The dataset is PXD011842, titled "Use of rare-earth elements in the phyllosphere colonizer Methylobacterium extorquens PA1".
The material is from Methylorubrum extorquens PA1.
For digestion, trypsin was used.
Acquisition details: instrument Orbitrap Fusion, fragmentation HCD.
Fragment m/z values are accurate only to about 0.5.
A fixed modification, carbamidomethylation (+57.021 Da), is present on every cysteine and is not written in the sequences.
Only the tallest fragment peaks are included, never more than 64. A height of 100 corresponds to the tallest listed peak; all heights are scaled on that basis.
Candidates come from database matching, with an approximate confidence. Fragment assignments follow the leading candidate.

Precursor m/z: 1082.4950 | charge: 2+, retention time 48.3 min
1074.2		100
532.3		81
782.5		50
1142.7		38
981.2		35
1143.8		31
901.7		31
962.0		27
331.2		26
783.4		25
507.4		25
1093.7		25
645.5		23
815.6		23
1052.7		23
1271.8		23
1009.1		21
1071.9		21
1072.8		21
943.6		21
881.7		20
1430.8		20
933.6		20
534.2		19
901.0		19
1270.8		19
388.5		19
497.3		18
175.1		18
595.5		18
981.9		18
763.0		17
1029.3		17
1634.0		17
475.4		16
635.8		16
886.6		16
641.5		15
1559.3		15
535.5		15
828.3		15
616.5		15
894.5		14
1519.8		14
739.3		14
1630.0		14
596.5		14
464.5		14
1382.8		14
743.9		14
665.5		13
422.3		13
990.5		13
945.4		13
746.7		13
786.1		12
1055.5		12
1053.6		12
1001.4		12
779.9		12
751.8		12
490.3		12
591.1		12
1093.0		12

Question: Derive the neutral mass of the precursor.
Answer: 2162.975 Da, from (m/z − 1.00728) × 2.

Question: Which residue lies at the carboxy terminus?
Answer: Arginine, symbol R.

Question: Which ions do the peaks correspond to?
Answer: {"175.1": "y1", "475.4": "y5", "532.3": "y6", "645.5": "y7", "782.5": "y8", "881.7": "y9", "1142.7": "y11", "1270.8": "y13", "1430.8": "y14", "779.9": "y15 2+", "1630.0": "y16", "815.6": "y16 2+", "1009.1": "y20 2+", "422.3": "b4", "535.5": "b5", "894.5": "b8", "1382.8": "b13", "1519.8": "b14", "933.6": "b9-H2O", "507.4": "a5", "783.4": "y8 M+1", "1143.8": "y11 M+1"}

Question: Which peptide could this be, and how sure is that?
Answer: FGCGIAQCGACTVHLGGTAAR
Est. probability: 99%
Close rivals: -

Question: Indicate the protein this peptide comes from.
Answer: Oxidoreductase, 2Fe-2S subunit (TK0001_0782, A0A2N9AJ47), residues 39 to 59 (shared; other genes: 1).

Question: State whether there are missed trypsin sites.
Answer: No, none.

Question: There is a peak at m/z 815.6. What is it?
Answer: That peak, m/z 815.6, is y16 2+: the last 16 residues (AQCGACTVHLGGTAAR), charge 2+.

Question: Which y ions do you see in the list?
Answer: y1, y5, y6, y7, y8, y9, y11, y13, y14, y15, y16 and y20.